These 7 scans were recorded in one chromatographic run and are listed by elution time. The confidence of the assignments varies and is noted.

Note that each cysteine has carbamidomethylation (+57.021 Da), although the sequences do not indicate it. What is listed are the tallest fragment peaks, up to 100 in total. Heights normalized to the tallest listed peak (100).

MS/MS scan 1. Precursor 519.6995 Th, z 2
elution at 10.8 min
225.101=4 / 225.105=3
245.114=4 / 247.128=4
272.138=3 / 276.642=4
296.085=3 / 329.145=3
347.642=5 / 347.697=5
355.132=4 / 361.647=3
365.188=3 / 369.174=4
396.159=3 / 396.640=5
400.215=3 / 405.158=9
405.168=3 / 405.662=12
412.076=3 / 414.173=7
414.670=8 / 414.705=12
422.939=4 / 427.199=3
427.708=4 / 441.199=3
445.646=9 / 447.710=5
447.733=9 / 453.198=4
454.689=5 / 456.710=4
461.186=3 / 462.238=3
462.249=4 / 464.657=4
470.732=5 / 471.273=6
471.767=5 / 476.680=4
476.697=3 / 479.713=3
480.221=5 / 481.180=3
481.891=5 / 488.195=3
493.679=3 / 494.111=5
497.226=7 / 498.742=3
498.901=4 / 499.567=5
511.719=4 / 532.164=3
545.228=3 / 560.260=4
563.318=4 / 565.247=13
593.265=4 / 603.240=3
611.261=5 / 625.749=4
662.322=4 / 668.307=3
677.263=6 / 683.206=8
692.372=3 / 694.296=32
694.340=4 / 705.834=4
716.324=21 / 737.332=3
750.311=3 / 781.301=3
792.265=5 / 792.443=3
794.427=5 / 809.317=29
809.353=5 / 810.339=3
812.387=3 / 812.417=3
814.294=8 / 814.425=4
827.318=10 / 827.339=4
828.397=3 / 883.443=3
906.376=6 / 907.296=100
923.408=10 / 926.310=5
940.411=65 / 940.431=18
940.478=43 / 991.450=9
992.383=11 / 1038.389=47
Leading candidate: SHRDS(+79.97)EDI
Estimated confidence: 0.98
Competing matches: none close
Source protein: Proliferation marker protein Ki-67 (MKI67, P46013)
Taxon: Homo sapiens
Stretches of unproven order: S1-H2, R3-E6
Interpreted peaks: {"247.13": "y2+", "814.29": "y6+", "225.10": "b2+", "792.27": "b6+", "396.64": "b6++", "907.30": "b7+", "716.32": "y6-H3PO4+", "427.20": "y7-H3PO4++", "565.25": "b5-H3PO4+", "694.30": "b6-H3PO4+", "809.32": "b7-H3PO4+", "405.16": "b7-H3PO4++", "1038.39": "precursor+", "412.08": "DS(+79.97)E internal"}

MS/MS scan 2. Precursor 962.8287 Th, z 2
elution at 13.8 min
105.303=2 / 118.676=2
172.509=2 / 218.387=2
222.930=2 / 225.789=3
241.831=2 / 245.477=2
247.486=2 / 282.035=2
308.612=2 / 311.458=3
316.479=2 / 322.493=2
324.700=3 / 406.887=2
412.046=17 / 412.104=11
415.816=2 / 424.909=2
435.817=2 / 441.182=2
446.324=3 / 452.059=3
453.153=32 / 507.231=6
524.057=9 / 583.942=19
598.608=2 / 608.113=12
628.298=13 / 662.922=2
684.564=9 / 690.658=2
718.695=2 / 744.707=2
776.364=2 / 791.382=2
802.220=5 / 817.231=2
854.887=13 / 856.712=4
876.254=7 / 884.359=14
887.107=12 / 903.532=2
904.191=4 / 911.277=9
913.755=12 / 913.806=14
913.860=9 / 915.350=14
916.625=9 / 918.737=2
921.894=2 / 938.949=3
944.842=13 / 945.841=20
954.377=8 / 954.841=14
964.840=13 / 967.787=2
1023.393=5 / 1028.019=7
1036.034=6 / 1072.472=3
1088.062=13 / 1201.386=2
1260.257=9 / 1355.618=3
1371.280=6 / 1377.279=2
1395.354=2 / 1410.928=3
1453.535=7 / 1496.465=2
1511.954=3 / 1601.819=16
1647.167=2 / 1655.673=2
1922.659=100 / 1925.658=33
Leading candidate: DSSYPY(+79.97)SQS(+79.97)DQSMNR
Estimated confidence: 0.20
Competing matches: DSSYPY(+79.97)S(+79.97)QSDQSMNR - 0.10; DSSY(+79.97)PY(+79.97)SQSDQSMNR - 0.05
The doubt is over which residue is modified.
Interpreted peaks (best match): {"507.23": "y4+", "453.15": "b4+"}

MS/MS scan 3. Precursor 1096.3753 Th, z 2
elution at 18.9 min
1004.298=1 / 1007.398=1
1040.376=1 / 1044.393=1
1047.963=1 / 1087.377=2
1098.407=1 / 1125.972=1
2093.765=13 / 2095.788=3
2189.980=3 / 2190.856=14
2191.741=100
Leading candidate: KGSLDSDNDDS(+79.97)DCPY(+79.97)SEK
Estimated confidence: 0.10
Competing matches: KGSLDS(+79.97)DNDDSDCPY(+79.97)SEK - 0.05; KGSLDSDNDDSDCPY(+79.97)S(+79.97)EK - 0.05; KGS(+79.97)LDSDNDDSDCPY(+79.97)SEK - 0.05
The doubt is over which residue is modified.
Interpreted peaks (best match): {"1087.38": "precursor-H2O++", "2191.74": "precursor+"}

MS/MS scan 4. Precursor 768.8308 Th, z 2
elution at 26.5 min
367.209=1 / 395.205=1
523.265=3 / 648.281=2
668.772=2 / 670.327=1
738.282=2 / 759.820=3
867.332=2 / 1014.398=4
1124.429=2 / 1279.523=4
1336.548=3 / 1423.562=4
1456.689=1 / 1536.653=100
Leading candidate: LSGHQFENY(+79.97)SFK
Estimated confidence: 0.98
Competing matches: none close
Source protein: Insulin-like growth factor 2 mRNA-binding protein 2 (IGF2BP2, Q9Y6M1)
Taxon: Homo sapiens
Stretches of unproven order: N8-K12
Interpreted peaks: {"738.28": "y5+", "867.33": "y6+", "1014.40": "y7+", "1279.52": "y9+", "1336.55": "y10+", "668.77": "y10++", "1423.56": "y11+", "395.21": "b4+", "523.27": "b5+", "670.33": "b6+", "1124.43": "y8-H2O+", "367.21": "a4+", "759.82": "precursor-H2O++", "1536.65": "precursor+"}

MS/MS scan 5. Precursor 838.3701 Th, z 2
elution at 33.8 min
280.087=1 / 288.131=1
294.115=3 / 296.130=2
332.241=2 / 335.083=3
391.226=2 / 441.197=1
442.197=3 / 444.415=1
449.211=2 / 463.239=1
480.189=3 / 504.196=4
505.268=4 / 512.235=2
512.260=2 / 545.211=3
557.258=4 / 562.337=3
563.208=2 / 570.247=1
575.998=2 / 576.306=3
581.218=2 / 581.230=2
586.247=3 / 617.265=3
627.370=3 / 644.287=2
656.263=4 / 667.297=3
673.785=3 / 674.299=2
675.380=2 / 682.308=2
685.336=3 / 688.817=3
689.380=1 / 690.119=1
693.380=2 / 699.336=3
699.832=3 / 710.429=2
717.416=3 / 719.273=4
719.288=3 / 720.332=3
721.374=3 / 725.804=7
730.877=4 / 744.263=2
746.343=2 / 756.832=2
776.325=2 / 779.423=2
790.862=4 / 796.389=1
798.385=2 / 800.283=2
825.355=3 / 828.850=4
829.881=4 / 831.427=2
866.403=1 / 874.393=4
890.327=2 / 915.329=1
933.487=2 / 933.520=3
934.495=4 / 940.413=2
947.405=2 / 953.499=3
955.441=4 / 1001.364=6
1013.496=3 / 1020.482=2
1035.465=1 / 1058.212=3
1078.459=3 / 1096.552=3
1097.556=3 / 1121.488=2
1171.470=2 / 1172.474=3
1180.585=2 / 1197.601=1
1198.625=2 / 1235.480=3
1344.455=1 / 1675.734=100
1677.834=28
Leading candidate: YDLIAVSNHY(+79.97)GGMR
Estimated confidence: 0.85
Competing matches: none close
Source protein: Ubiquitin carboxyl-terminal hydrolase 11 (USP11, P51784)
Taxon: Homo sapiens
Stretches of unproven order: S7-N8, Y10-R14
Interpreted peaks: {"800.28": "y6+", "1001.36": "y8+", "1171.47": "y10+", "586.25": "y10++", "699.34": "y12++", "756.83": "y13++", "505.27": "b4+", "576.31": "b5+", "675.38": "b6+", "1013.50": "b9+", "1675.73": "precursor+", "699.83": "y12++ M+1"}

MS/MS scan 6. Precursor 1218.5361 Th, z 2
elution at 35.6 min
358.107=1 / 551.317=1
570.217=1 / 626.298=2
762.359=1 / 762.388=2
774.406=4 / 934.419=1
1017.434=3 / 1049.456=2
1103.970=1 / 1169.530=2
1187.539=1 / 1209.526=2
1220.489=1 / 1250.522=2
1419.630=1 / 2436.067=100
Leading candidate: GATGATTTIY(+79.97)AVEADGDPNAGFEK
Estimated confidence: 0.90
Competing matches: none close
Source protein: Chromodomain-helicase-DNA-binding protein 1 (CHD1, O14646)
Taxon: Homo sapiens
Stretches of unproven order: G1-T3, G4-I9, A11-V12, E13-A14, G16-D17, P18-K24
Interpreted peaks: {"762.39": "y7+", "934.42": "y9+", "1049.46": "y10+", "1419.63": "y14+", "1103.97": "y21++", "774.41": "b9+", "1017.43": "b10+", "1187.54": "b12+", "1169.53": "precursor-H3PO4++", "1209.53": "precursor-H2O++", "2436.07": "precursor+"}

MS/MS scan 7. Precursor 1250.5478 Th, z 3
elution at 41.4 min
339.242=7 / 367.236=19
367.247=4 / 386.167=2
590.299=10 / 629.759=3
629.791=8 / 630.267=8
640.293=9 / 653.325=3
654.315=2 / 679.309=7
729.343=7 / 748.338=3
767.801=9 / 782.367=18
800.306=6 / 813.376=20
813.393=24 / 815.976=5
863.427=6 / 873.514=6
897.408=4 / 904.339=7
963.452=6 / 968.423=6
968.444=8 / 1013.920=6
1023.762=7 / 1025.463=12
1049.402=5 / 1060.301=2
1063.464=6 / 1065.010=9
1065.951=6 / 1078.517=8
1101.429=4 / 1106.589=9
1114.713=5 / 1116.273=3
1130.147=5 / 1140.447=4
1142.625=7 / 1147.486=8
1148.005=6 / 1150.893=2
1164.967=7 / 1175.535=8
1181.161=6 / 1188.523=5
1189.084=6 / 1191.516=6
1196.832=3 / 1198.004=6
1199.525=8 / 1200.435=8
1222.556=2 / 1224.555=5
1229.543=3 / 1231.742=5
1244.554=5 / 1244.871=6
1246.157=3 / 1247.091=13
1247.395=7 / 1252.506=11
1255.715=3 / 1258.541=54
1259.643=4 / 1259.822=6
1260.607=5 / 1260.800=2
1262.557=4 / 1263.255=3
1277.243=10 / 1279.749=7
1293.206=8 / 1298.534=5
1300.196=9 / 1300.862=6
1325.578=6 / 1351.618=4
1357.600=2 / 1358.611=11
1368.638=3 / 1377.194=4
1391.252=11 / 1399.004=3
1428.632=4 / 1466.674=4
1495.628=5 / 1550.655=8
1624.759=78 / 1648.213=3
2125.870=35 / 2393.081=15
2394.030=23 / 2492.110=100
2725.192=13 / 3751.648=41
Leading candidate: QEQAPVEDAGPTGANEDDSDVPAVVPLSEY(+79.97)DAVER
Estimated confidence: 0.90
Competing matches: none close
Source protein: A-kinase anchor protein 12 (AKAP12, Q02952)
Taxon: Homo sapiens
Stretches of unproven order: Q1-Q3, A4-V6, P11-A14, N15-D18, S19-V21, P22-V24, P26-R35
Interpreted peaks: {"1258.54": "y10+", "629.76": "y10++", "1357.60": "y11+", "679.31": "y11++", "1624.76": "y14+", "963.45": "y17++", "2725.19": "y25+", "386.17": "b3+", "653.33": "b6+", "782.37": "b7+", "897.41": "b8+", "968.42": "b9+", "1025.46": "b10+", "1351.62": "b14+", "2125.87": "b21+", "2393.08": "b24+", "2492.11": "b25+", "1191.52": "y21-NH3++", "1262.56": "b13-H2O+", "1244.55": "precursor-H2O+++", "1244.87": "precursor-NH3+++", "367.24": "VPAV internal"}

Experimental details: organism=Homo sapiens. Experimental condition: strain: HEK293T; material: cell lysate; extract: TiO2 phosphopeptide enrichment. Protease for the digest: trypsin.